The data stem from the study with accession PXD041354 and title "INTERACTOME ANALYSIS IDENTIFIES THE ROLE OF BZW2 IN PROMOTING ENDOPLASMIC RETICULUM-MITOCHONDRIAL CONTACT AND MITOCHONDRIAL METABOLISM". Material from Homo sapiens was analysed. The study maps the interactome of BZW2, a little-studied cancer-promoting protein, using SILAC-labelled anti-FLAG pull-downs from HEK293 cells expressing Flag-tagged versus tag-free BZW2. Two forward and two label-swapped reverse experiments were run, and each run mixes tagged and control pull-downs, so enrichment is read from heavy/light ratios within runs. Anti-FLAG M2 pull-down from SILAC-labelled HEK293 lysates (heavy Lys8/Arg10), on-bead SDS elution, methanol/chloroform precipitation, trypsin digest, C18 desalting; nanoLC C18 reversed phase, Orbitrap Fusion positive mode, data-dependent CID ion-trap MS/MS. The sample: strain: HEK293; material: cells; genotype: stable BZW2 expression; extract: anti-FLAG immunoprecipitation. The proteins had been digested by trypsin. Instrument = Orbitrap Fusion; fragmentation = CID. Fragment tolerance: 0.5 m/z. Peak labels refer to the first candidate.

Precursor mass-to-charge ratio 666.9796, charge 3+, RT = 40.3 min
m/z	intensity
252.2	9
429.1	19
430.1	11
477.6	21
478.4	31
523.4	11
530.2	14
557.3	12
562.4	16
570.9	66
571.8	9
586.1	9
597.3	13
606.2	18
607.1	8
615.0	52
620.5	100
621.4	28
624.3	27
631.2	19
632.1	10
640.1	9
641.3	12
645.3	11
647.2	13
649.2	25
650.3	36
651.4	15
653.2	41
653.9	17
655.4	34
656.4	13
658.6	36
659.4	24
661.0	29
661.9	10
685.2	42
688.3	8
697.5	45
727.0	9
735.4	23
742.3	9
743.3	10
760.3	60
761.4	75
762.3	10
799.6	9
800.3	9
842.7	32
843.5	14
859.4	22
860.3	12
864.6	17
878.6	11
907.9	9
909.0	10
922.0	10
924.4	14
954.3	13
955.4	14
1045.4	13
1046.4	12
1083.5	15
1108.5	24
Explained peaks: b7²⁺ 477.6, y8²⁺ 523.4, y4 530.2, b8²⁺ 570.9, b9²⁺ 620.5, y5 631.2, y5 13C 632.1, b5-H2O 645.3, precursor-H2O³⁺ 661.0, b10²⁺ 685.2, b11²⁺ 735.4, y6-H2O 742.3, y6-NH3 743.3, y6 760.3, b12²⁺ 800.3, y7 859.4, y7 13C 860.3, b13²⁺ 864.6, b14²⁺ or y14-H2O²⁺ 907.9, b7 954.3, y8 1045.4
Leading candidate: R(+10)HVEMYQWVETEESR(+10)
Match probability: 99%
Other contenders: none found
PTMs: a heavy SILAC label on R1 and a heavy SILAC label on R15; Molecular formula: C73[13C]12H127N17[15N]8O28S; Matched intensity: 38%; Cleavages seen: 7 of 14; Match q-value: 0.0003; Source protein: Transmembrane protein 43 (TMEM43, Q9BTV4); Taxon: Homo sapiens; Neutral mass: 1997.917 Da; Residues the ladder does not order: R1-Q7, S14-R15